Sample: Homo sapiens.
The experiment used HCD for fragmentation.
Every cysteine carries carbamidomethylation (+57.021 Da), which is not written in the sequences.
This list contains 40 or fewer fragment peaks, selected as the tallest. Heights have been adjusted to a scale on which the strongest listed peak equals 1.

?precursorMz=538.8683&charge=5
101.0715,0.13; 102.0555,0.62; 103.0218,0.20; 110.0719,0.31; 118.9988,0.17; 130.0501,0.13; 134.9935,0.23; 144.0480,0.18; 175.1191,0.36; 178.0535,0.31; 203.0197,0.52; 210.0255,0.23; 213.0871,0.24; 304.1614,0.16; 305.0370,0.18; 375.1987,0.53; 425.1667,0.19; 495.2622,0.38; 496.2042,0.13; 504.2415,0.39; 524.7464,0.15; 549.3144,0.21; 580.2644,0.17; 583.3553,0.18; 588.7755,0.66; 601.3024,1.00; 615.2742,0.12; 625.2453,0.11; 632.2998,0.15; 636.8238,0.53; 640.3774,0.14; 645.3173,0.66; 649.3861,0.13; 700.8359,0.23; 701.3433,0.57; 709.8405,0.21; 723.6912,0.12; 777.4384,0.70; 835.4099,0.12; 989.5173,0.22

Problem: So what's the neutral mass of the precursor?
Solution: Multiplying (m/z − 1.00728) by 5 gives a neutral mass of 2689.305 Da.

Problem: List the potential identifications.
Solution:
  RLLAEGHPDPDAELQRMEQEAER [very strong, 99%]

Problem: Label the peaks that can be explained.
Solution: b11^2+ (601.30), b7 (777.44), y10^2+ (645.32), y9^2+ (588.78), E immonium (102.06), b13^2+ (701.34), y3 (375.20), b12^2+ (636.82), y4 (504.24), b9^2+ (495.26), y1 (175.12), H immonium (110.07), int(PD) (213.09), y11-H2O^2+ (700.84), b9 (989.52), y11^2+ (709.84), int(PDPD) (425.17), b5 (583.36), y9-NH3^2+ (580.26), y2 (304.16), y5 (632.30), y8^2+ (524.75), b6 (640.38), Q immonium (101.07), int(PDPDA) (496.20), y5-NH3 (615.27), int(PDPDAE) (625.25)

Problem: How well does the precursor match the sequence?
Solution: +6.4 ppm, based on a calculated m/z of 538.8648.

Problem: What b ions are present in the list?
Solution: b5, b6, b7, b9, b11, b12 and b13.